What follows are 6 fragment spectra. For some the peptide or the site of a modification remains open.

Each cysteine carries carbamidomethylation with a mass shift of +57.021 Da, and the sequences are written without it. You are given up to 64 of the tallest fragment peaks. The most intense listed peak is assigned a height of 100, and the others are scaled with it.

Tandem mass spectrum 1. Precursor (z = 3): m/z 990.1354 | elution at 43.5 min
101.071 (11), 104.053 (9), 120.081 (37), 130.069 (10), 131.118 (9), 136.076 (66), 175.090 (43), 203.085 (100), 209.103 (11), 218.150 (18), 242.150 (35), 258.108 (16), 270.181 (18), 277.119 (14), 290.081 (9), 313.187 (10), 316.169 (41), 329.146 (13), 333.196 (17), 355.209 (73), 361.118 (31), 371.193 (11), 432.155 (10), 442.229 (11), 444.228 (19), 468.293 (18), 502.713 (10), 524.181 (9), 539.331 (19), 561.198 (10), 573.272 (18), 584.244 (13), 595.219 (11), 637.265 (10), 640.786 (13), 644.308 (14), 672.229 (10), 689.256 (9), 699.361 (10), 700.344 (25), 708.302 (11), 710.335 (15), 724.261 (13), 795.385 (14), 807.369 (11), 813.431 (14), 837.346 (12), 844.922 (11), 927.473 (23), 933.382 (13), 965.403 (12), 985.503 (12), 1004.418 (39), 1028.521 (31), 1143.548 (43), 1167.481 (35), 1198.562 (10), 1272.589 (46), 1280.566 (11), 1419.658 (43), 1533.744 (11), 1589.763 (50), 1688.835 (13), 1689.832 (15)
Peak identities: 203.085: b2; 355.209: y3; 136.076: immonium Y; 1589.763: y14; 1272.589: y11; 1419.658: y12; 175.090: a2; 1143.548: y10; 316.169: b3; 1004.418: b9; 120.081: immonium F; 242.150: LQ internal; 1167.481: b10; 361.118: EAC internal; 1028.521: y9; 927.473: y8; 444.228: b4; 539.331: y5; 573.272: b5; 270.181: LVG internal; 218.150: y2; 468.293: y4; 258.108: QE internal; 710.335: y12++; 1689.832: y15 isotope; 795.385: y14++; 277.119: FE internal; 644.308: b6; 1688.835: y15; 933.382: b8; 329.146: QEA internal; 442.229: ALQE internal; 209.103: HA internal; 844.922: y15++; 101.071: immonium Q; 1280.566: b11; 371.193: LQE internal; 432.155: ACEA internal; 699.361: y6; 313.187: ALQ internal; 1198.562: y21++; 290.081: CE internal; 524.181: CEAY internal; 104.053: immonium M
Best candidate: MALQEACEAYLVGLFEDTN[+0.9840]LCAIHAK
Estimated confidence: near certain
Other possibilities: n/a

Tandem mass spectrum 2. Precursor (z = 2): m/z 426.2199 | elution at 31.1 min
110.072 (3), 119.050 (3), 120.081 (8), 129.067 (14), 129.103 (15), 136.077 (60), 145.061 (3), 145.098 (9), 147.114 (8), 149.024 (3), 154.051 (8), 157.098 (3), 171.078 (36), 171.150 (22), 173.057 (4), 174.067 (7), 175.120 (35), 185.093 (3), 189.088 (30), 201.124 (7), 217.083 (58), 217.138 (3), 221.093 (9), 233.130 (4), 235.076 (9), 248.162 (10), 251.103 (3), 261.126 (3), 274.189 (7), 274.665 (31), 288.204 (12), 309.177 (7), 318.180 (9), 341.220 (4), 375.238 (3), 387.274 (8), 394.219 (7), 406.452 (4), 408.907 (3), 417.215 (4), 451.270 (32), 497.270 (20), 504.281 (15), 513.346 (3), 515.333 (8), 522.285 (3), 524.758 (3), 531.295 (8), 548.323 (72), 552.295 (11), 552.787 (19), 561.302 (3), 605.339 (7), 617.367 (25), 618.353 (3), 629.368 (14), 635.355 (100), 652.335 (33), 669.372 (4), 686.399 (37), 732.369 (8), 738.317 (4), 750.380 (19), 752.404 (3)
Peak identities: 635.355: y5; 548.323: y4; 136.077: immonium Y; 217.083: b2; 175.120: y1; 451.270: y3; 274.665: y4++; 189.088: a2; 750.380: y6; 288.204: y2; 318.180: y5++; 531.295: y4-NH3; 732.369: y6-H2O; 309.177: y5-H2O++; 417.215: p-H2O++; 233.130: PY-CO internal; 261.126: PY internal; 157.098: SP-CO internal; 185.093: SP internal
Best candidate: TDSPYIR
Estimated confidence: near certain
Other possibilities: n/a

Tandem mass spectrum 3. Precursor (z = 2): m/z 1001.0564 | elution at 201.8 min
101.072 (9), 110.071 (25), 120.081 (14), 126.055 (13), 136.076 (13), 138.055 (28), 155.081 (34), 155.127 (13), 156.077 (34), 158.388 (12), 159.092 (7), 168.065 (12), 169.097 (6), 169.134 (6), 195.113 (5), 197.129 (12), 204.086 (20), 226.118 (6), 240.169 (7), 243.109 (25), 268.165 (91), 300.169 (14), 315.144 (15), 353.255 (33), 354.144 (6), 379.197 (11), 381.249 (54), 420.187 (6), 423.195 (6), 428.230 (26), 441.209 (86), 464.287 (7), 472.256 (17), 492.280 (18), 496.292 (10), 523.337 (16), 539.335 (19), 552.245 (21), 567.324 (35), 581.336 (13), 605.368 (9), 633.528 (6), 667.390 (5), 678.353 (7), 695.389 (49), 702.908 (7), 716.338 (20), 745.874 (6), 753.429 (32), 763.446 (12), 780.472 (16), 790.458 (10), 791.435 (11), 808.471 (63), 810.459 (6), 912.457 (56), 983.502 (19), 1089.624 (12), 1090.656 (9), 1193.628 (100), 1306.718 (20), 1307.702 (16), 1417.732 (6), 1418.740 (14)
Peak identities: 1193.628: y11; 268.165: b3; 441.209: y4; 808.471: b7; 912.457: y8; 381.249: b4; 695.389: b6; 567.324: b5; 156.077: y1; 155.081: b2; 353.255: a4; 428.230: LWQ internal; 110.071: immonium H; 243.109: y2; 552.245: y5-NH3; 1306.718: y12; 716.338: y6; 983.502: y9; 539.335: a5; 472.256: PVFQ internal; 780.472: a7; 315.144: WQ internal; 120.081: immonium F; 300.169: LW internal; 197.129: PV internal; 790.458: b7-H2O; 101.072: immonium Q; 240.169: a3; 159.092: immonium W; 226.118: QP internal; 423.195: y4-H2O; 169.134: PV-CO internal; 169.097: AP internal; 667.390: a6
Best candidate: PGLLWQLPLAPVFQPTSH
Estimated confidence: near certain
Other possibilities: n/a

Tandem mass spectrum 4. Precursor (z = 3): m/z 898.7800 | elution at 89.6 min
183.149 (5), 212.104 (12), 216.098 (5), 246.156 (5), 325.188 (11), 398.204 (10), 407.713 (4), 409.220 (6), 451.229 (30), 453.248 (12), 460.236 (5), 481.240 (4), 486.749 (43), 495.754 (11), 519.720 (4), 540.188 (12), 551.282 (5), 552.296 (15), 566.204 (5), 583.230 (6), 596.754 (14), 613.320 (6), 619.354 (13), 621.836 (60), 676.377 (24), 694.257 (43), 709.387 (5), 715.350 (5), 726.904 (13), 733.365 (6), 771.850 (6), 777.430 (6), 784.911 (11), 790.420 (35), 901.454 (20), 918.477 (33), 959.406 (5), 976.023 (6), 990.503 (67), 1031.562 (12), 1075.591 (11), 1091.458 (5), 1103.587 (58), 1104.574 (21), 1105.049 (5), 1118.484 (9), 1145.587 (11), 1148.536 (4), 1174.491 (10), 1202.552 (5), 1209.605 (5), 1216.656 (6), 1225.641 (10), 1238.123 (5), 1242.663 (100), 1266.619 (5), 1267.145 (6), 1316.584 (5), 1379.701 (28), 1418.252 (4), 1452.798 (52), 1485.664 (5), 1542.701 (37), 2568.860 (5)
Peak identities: 1242.663: y11; 621.836: y11++; 1452.798: y13; 790.420: y7; 918.477: y8; 451.229: y8-NH3++; 676.377: y6; 901.454: y8-NH3; 619.354: y5; 726.904: y13++; 1031.562: y9; 212.104: PN internal; 453.248: PNLQ internal; 325.188: LPN internal; 398.204: PSVN internal; 1225.641: y11-NH3; 613.320: y11-NH3++; 976.023: y18++; 409.220: y3; 777.430: y14++; 216.098: NT internal; 246.156: y2
Best candidate: EPGPYAQPSVNTPLPNLQNGPIYAR isolated at M+1
Estimated confidence: toss-up
Other possibilities: EPGPYAQ[+0.9840]PSVNTPLPNLQNGPIYAR - long shot
The 1 Da shift has two readings: isotope or deamidation.

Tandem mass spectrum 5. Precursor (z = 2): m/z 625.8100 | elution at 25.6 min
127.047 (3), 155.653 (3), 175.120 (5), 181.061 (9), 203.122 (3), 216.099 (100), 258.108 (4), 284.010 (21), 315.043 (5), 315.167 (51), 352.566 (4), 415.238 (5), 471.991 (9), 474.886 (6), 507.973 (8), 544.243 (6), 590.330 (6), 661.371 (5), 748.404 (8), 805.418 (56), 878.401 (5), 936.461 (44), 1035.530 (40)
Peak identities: 216.099: b2; 805.418: y8; 315.167: b3; 936.461: y9; 1035.530: y10; 748.404: y7; 590.330: y5; 175.120: y1; 661.371: y6
Best candidate: SQVMGSANSTLR
Estimated confidence: near certain
Other possibilities: n/a

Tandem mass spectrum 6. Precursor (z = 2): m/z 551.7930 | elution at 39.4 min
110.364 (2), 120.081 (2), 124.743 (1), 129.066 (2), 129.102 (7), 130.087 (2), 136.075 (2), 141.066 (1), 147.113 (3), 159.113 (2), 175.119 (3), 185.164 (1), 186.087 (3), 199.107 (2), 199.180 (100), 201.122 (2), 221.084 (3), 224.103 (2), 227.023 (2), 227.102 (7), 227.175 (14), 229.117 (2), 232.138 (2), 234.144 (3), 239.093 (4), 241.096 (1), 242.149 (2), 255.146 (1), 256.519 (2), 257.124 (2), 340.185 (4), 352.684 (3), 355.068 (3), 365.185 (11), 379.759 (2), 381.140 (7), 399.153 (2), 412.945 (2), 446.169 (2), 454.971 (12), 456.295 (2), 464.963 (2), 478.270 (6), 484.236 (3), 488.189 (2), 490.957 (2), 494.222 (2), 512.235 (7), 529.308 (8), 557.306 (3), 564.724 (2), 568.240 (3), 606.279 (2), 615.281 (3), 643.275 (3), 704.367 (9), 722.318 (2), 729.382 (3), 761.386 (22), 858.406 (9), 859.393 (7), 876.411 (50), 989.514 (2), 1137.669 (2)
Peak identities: 199.180: a2; 876.411: y8; 761.386: y7; 227.175: b2; 365.185: y3; 858.406: y8-H2O; 704.367: y6; 859.393: y8-NH3; 129.102: y1-H2O; 227.102: PE internal; 478.270: y4; 340.185: PEI internal; 352.684: y6++; 234.144: y2; 147.113: y1; 201.122: IN[+0.9840]-CO internal; 399.153: N[+0.9840]GPE internal; 199.107: PE-CO internal; 229.117: IN[+0.9840] internal; 130.087: y1-NH3
Best candidate: LIN[+0.9840]GPEIMSK
Estimated confidence: near certain
Other possibilities: n/a

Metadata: The sample under study is from Homo sapiens. Which fragmentation method? HCD.